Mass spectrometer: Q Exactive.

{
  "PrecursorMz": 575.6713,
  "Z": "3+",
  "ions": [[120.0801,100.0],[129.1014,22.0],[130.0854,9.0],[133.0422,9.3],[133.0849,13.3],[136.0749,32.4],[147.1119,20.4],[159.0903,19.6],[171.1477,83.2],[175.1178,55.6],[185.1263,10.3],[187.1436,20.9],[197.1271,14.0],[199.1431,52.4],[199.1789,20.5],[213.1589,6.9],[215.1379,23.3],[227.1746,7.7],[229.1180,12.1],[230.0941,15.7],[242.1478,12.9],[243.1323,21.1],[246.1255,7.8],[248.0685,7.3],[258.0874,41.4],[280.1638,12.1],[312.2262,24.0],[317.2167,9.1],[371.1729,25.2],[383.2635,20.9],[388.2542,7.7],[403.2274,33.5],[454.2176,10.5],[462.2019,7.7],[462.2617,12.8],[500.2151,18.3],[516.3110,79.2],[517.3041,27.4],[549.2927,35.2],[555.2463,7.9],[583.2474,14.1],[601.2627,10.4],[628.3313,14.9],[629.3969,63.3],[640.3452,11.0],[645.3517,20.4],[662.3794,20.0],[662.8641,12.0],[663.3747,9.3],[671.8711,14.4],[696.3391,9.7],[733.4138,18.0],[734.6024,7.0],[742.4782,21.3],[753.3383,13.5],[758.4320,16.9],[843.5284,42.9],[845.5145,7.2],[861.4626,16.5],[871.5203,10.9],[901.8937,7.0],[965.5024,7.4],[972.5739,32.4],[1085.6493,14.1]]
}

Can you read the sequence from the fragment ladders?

Given a precursor m/z of 575.6713 and a charge of 3+, the neutral mass equals 1723.992 Da.

Beginning at water plus a proton (19.018), read the y ions from the C-terminus:
y1 175.1178: +156.1000 = R
y3 403.2274: +228.1096 = tentatively D + L/I, or E + V, or M + P, order unknown
y4 516.3110: +113.0836 = L/I
y5 629.3969: +113.0859 = L/I
y6 742.4782: +113.0813 = L/I
y7 843.5284: +101.0502 = T
y8 972.5739: +129.0455 = E
y9 1085.6493: +113.0754 = L/I
What is left from the last y ion to MH+: 639.35 = an unresolved gap

Here is the b series, read from the N-terminus and starting from a proton (1.007):
b2 199.1431: +198.1358 = a mass that would fit V + V
b3 312.2262: +113.0831 = L/I
b4 383.2635: +71.0373 = A
b6 640.3452: +257.0817 = tentatively C(+57.02) + P, or E + Q, order unknown

The steps fix [gap 198.1358]LA[gap 257.0817]LETLLL[gap 228.1096]R, where a mass stands for residues that they leave open. L = Leu or Ile.

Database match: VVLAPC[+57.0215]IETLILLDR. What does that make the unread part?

VV weighs 198.137, for the gap of 198.1358.
PC[+57.0215] weighs 257.083, for the gap of 257.0817.
LD weighs 228.111, for the gap of 228.1096.
Calculated mass 1723.991 Da; observed 1723.992 Da.

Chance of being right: 0.99
Fragment matches: y1 = 175.1178 | y3 = 403.2274 | y4 = 516.3110 | y5 = 629.3969 | y6 = 742.4782 | y7 = 843.5284 | y8 = 972.5739 | y9 = 1085.6493 | y11^2+ = 671.8711 | b2 = 199.1431 | b3 = 312.2262 | b4 = 383.2635 | b6 = 640.3452 | y11-18^2+ = 662.8641 | b9-18 = 965.5024 | a2 = 171.1477 | int LA = 185.1263 | int TL-28 = 187.1436 | int TL-18 = 197.1271 | int LI-28 = 199.1789 | int VL = 213.1589 | int TL = 215.1379 | int LI = 227.1746 | int LD = 229.1180 | int PC[+57.0215]-28 = 230.0941 | int IE = 243.1323 | int PC[+57.0215] = 258.0874 | int PC[+57.0215]I = 371.1729 | int PC[+57.0215]IE = 500.2151 | int PC[+57.0215]IET = 601.2627 | C(cam) immonium = 133.0422 | y11-18^2+ isotope = 663.3747